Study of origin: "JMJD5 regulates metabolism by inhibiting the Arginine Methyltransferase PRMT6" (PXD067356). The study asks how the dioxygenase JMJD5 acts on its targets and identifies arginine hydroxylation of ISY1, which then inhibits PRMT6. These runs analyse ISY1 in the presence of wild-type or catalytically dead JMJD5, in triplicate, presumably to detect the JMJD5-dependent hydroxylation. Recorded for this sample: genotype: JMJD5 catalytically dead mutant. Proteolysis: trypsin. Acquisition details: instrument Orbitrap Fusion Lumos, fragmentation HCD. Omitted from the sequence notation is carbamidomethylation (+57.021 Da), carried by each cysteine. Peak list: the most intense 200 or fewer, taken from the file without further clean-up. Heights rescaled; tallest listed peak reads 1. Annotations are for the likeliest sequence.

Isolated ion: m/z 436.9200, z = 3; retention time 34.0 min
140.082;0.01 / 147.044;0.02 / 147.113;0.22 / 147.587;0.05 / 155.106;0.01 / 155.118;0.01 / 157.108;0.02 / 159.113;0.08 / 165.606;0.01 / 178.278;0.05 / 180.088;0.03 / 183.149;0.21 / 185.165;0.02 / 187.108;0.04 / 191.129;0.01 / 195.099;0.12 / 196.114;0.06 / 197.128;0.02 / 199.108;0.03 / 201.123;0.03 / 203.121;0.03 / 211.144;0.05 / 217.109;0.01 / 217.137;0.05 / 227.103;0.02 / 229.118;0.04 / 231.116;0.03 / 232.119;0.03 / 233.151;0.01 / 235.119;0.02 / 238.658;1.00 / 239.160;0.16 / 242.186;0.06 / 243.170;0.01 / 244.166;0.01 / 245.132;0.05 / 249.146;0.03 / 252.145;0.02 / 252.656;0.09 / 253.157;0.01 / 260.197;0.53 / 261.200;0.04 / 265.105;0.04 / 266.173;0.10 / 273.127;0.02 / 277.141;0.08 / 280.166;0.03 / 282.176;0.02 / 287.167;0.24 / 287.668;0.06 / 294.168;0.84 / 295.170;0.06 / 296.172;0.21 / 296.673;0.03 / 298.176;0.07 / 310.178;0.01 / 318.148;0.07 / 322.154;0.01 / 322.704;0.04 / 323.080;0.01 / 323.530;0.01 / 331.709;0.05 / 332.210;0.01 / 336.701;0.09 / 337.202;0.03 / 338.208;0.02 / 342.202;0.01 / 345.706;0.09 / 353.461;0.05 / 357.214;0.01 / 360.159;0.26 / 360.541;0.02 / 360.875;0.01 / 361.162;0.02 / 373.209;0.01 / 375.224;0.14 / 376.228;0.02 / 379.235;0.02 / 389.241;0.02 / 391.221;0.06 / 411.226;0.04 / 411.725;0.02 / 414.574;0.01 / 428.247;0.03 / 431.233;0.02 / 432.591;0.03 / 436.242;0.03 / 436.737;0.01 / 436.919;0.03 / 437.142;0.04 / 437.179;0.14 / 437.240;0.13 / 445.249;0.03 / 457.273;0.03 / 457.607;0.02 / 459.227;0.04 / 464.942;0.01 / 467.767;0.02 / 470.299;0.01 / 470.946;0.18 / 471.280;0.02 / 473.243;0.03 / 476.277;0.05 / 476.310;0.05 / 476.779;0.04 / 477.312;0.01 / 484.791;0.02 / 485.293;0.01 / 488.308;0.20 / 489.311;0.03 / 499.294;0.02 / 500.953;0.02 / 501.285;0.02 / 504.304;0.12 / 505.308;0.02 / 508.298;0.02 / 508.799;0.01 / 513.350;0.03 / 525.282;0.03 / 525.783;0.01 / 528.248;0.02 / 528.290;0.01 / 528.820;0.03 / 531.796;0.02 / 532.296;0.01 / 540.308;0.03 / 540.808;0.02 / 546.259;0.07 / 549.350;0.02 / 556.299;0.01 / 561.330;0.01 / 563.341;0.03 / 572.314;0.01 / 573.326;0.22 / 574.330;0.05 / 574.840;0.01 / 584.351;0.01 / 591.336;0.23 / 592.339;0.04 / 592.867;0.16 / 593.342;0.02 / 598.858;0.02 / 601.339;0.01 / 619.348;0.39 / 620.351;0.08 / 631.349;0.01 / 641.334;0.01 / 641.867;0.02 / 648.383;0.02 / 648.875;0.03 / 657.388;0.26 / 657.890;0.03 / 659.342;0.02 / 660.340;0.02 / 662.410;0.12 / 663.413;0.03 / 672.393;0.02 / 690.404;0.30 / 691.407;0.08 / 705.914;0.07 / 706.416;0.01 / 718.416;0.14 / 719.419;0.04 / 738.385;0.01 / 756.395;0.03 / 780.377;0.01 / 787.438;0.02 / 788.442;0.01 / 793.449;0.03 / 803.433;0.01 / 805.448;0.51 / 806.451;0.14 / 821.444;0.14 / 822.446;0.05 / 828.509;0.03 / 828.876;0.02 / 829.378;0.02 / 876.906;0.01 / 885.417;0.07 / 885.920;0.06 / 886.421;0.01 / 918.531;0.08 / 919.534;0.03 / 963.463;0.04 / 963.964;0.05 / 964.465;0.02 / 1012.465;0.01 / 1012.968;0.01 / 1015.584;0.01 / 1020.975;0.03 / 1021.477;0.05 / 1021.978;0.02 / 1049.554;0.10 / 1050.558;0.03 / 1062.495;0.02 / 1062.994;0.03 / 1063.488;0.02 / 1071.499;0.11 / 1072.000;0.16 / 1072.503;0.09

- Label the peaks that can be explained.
  147.113 y1; 260.197 y2; 375.224 y3; 488.308 y4; 619.348 y5; 310.178 y5^2; 718.416 y6; 805.448 y7; 918.531 y8; 1015.584 y9; 508.298 y9^2; 294.168 b2; 147.587 b2^2; 391.221 b3; 196.114 b3^2; 504.304 b4; 252.656 b4^2; 591.336 b5; 296.172 b5^2; 690.404 b6; 345.706 b6^2; 821.444 b7; 411.226 b7^2; 467.767 b8^2; 1049.554 b9; 525.282 b9^2; 242.186 y2-H2O; 243.170 y2-NH3; 357.214 y3-H2O; 470.299 y4-H2O; 601.339 y5-H2O; 787.438 y7-H2O; 499.294 y9-H2O^2; 277.141 b2-NH3; 373.209 b3-H2O; 187.108 b3-H2O^2; 573.326 b5-H2O; 287.167 b5-H2O^2; 672.393 b6-H2O; 336.701 b6-H2O^2; 803.433 b7-H2O; 266.173 a2; 476.310 a4; 563.341 a5; 662.410 a6; 793.449 a7; 436.919 prec^3; 183.149 internal PL-CO; 201.123 internal LS; 203.121 internal VM-CO; 211.144 internal PL; 217.137 internal ML-CO; 229.118 internal LD; 231.116 internal VM; 235.119 internal HP; 245.132 internal ML; 280.166 internal PLS-H2O; 298.176 internal PLS; 318.148 internal SVM; 342.202 internal LDL; 360.159 internal MLD; 431.233 internal LSVM; 459.227 internal VMLD; 473.243 internal MLDL; 253.157 b4^2 iso1; 261.200 y2 iso1; 287.668 b5-H2O^2 iso1; 295.170 b2 iso1; 296.673 b5^2 iso1; 337.202 b6-H2O^2 iso1; 361.162 internal MLD iso1; 376.228 y3 iso1; 411.725 b7^2 iso1; 477.312 a4 iso1; 489.311 y4 iso1; 505.308 b4 iso1; 508.799 y9^2 iso1; 525.783 b9^2 iso1; 574.330 b5-H2O iso1; 592.339 b5 iso1; 593.342 b5 iso2; 620.351 y5 iso1; 663.413 a6 iso1; 691.407 b6 iso1; 719.419 y6 iso1; 788.442 y7-H2O iso1; 806.451 y7 iso1; 822.446 b7 iso1; 919.534 y8 iso1; 1050.558 b9 iso1

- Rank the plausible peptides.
  RHPLSVMLDLK
Posterior probability: 99%

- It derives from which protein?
  THO complex subunit 5 (THOC5, Q13769, Homo sapiens), residues 343 to 353.